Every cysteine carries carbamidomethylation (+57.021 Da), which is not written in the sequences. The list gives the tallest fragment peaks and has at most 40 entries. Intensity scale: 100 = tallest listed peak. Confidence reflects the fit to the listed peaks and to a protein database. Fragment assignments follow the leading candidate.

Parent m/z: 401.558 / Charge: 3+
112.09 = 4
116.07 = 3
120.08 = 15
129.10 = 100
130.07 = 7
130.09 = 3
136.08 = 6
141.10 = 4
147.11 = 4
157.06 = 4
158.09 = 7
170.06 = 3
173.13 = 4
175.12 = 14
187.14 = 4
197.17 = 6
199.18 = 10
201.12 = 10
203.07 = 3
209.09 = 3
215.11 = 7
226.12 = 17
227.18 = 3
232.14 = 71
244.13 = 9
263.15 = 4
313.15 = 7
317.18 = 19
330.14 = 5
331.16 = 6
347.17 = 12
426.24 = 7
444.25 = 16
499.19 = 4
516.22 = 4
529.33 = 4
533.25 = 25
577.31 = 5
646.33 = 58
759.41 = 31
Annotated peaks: y1 = 175.12, y2 = 232.14, y3 = 347.17, y4 = 533.25, y5 = 646.33, y6 = 759.41, b2 = 201.12, b4 = 444.25, y1-NH3 = 158.09, y2-NH3 = 215.11, y3-NH3 = 330.14, y4-NH3 = 516.22, b4-H2O = 426.24, a2 = 173.13, int. II-CO = 199.18, int. SD = 203.07, int. II = 227.18, int. DK = 244.13, int. SDK-H2O = 313.15, int. SDK = 331.16, immonium R-NH3 = 112.09
Call: ISDKIIWDGR
ID confidence: 0.99
Alternative assignments: none in contention
Bond coverage: 7 of 9 | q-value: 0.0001 | Residues whose order the peaks leave open: I1-S2, D3-K4

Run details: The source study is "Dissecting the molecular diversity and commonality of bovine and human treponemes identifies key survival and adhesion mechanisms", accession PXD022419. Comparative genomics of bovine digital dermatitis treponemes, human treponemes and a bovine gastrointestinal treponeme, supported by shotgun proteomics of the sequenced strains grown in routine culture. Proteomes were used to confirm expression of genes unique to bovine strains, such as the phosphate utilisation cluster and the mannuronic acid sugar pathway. Sample conditions: material: cell pellet. The digesting enzyme was trypsin. Which instrument? Q Exactive.